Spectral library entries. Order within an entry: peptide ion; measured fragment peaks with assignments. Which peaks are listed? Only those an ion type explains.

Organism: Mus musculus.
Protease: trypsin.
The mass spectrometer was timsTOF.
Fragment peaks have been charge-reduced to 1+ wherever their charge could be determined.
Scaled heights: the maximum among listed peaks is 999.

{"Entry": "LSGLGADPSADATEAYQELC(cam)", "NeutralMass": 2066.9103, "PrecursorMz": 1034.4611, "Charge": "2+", "ms2": [[179.0485, 999, "y1+"], [201.1235, 95, "b2+"], [231.0974, 279, "internal TE"], [240.1337, 90, "b3-H2O+"], [258.1082, 272, "internal QE"], [258.1446, 135, "b3+"], [292.1316, 718, "y2+"], [371.1939, 80, "internal QEL"], [403.1640, 92, "y3-H2O+"], [421.1718, 189, "y3+"], [492.2085, 70, "internal EAYQ"], [499.2900, 74, "b6+"], [531.2206, 99, "y4-H2O+"], [614.3175, 215, "b7+"], [1055.4919, 72, "b12+"], [1267.5752, 178, "b14-H2O+"], [1285.5909, 89, "b14+"], [1338.6129, 71, "b15-H2O+"], [1356.6239, 246, "b15+"]]}
Match confidence: 0.99

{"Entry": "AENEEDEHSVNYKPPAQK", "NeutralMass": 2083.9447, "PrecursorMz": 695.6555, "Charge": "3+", "ms2": [[147.1130, 72, "y1+"], [173.0922, 488, "a2+"], [201.0871, 265, "b2+"], [216.0983, 52, "internal EN-CO"], [226.0824, 65, "internal EN-H2O"], [244.0931, 105, "internal EN"], [266.1497, 54, "internal PPA"], [315.1304, 58, "b3+"], [377.1820, 352, "internal VNY"], [426.2351, 175, "y4-NH3+"], [443.2616, 104, "y4+"], [523.2932, 57, "y5-NH3+"], [540.3145, 999, "y5+"], [668.4098, 87, "y6+"], [831.4740, 83, "y7+"], [945.5167, 134, "y8+"], [1131.6188, 95, "y10+"], [1268.6714, 91, "y11+"], [1397.7163, 67, "y12+"], [1512.7422, 134, "y13+"], [1624.7684, 48, "y14-NH3+"], [1641.7896, 164, "y14+"], [1752.8195, 91, "y15-H2O+"], [1770.8324, 92, "y15+"], [1867.8501, 99, "y16-NH3+"], [1884.8719, 329, "y16+"]]}
Match confidence: 0.99

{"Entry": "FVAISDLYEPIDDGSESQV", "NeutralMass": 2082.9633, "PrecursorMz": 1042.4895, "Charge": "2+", "ms2": [[183.1135, 126, "internal IS-H2O"], [183.1496, 172, "internal PI-CO"], [201.1236, 100, "internal IS"], [211.1446, 104, "internal PI"], [216.0983, 442, "internal SQ"], [219.1497, 247, "a2+"], [228.1348, 351, "y2-H2O+"], [229.1185, 364, "y2-NH3+"], [246.1457, 154, "y2+"], [247.1447, 365, "b2+"], [316.1504, 285, "y3-NH3+"], [318.1818, 599, "b3+"], [326.1709, 236, "internal PID"], [333.1765, 183, "y3+"], [387.1889, 204, "internal AISD"], [403.2706, 150, "a4+"], [431.2682, 121, "b4+"], [441.1973, 316, "internal PIDD"], [585.2516, 100, "internal PIDDGS"], [615.3143, 131, "b6-H2O+"], [633.3265, 379, "b6+"], [746.4127, 154, "b7+"], [909.4765, 177, "b8+"], [1028.4506, 257, "y10-H2O+"], [1038.5100, 172, "b9+"], [1046.4656, 999, "y10+"]]}
Match confidence: 0.99